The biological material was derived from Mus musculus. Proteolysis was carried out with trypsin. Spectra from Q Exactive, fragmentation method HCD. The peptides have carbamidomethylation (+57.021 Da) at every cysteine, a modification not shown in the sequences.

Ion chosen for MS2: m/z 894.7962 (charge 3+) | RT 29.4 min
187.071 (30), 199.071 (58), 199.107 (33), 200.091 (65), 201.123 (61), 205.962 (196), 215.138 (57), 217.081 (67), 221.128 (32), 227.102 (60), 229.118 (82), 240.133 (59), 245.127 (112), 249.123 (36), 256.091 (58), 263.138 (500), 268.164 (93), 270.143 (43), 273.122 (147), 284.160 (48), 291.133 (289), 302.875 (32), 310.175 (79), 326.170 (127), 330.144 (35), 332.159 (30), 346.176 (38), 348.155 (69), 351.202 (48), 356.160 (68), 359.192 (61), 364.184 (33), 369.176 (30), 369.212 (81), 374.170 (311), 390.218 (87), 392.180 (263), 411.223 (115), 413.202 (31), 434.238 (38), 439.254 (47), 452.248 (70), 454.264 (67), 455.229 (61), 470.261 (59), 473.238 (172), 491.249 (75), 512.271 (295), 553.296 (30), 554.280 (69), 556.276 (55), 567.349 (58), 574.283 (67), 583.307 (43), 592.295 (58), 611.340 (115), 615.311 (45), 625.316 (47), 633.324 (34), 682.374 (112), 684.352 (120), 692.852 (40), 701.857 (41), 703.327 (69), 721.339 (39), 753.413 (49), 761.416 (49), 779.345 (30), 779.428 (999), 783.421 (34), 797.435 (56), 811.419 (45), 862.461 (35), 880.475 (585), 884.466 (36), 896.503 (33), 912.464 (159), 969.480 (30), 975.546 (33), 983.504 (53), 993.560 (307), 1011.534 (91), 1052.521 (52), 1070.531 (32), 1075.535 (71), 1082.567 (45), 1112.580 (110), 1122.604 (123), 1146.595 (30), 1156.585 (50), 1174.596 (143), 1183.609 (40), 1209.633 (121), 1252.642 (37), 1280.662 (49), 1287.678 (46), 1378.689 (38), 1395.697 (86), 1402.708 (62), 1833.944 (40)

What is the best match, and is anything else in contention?
[Acetyl]-TFTVTEKPEVIDASELTPAVTTYK
Probability: 99%
Other candidates: n/a

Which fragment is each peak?
mz,ion
187.071,internal-DA
199.071,internal-SE-18
199.107,internal-TP
201.123,internal-TV
215.138,internal-LT
217.081,internal-SE
221.128,internal-FT-28
227.102,internal-PE
229.118,internal-EV
249.123,internal-FT
263.138,a2
268.164,internal-PAV
270.143,internal-TPA
273.122,b2-18
291.133,b2
310.175,y2
326.170,internal-PEV
359.192,internal-TEK
364.184,a3
369.212,internal-TPAV
374.170,b3-18
390.218,y7^2+
392.180,b3
411.223,y3
439.254,internal-PEVI
454.264,internal-KPEV
470.261,internal-PAVTT
473.238,b4-18
491.249,b4
512.271,y4
553.296,y10-17^2+
554.280,internal-PEVID
574.283,b5-18
592.295,b5
611.340,y5
625.316,internal-PEVIDA
633.324,internal-PAVTTY
682.374,y6
692.852,b12-18^2+
701.857,b12^2+
703.327,b6-18
721.339,b6
761.416,y7-18
779.428,y7
862.461,y8-18
880.475,y8
975.546,y9-18
993.560,y9
1075.535,b9
1122.604,y10
1146.595,a10
1156.585,b10-18
1174.596,b10
1209.633,y11
1280.662,y12
1287.678,b11
1395.697,y13
1402.708,b12
1833.944,y17

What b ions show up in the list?
b2, b3, b4, b5, b6, b9, b10, b11 and b12.

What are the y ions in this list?
y2, y3, y4, y5, y6, y7, y8, y9, y10, y11, y12, y13 and y17.

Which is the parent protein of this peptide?
Immunoglobulin G-binding protein G (spg, P06654, Streptococcus sp.), residues 277 to 300.